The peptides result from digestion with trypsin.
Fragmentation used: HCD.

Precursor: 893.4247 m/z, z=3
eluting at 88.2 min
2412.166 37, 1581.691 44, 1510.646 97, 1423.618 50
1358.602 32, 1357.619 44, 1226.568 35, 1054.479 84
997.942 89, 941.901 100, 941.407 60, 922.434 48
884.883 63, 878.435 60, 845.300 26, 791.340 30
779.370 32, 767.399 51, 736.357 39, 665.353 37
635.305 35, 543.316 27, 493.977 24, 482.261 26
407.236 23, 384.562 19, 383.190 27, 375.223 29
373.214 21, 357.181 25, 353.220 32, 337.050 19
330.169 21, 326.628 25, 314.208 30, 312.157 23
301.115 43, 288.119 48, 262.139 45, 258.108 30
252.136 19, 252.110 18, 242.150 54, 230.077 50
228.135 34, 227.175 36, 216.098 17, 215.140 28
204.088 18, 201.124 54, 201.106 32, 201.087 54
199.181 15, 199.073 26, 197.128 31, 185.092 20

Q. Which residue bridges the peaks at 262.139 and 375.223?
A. The interval measures 113.084 and matches leucine or isoleucine (L/I), residue mass 113.084.

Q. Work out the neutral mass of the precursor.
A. Taking the proton mass 1.00728 off the m/z and then multiplying by 3 gives 2677.252 Da.

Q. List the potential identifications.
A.
1. GLAESILLNDAASGFC(cam)HWTMELDK	very strong

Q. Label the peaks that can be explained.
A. int ASG = 216.10, b3 = 242.15, int DAA = 258.11, y2 = 262.14, int AES = 288.12, int NDA = 301.12, int ESI-H2O = 312.16, int SIL = 314.21, int ESI = 330.17, y3 = 375.22, y5 = 635.31, y6 = 736.36, y13 2+ = 791.34, y7 = 922.43, y16 2+ = 941.41, y16 2+ iso1 = 941.90, y17 2+ = 997.94, y18 2+ = 1054.48, y11 = 1423.62, y12 = 1510.65, y13 = 1581.69

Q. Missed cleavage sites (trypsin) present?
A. No missed sites.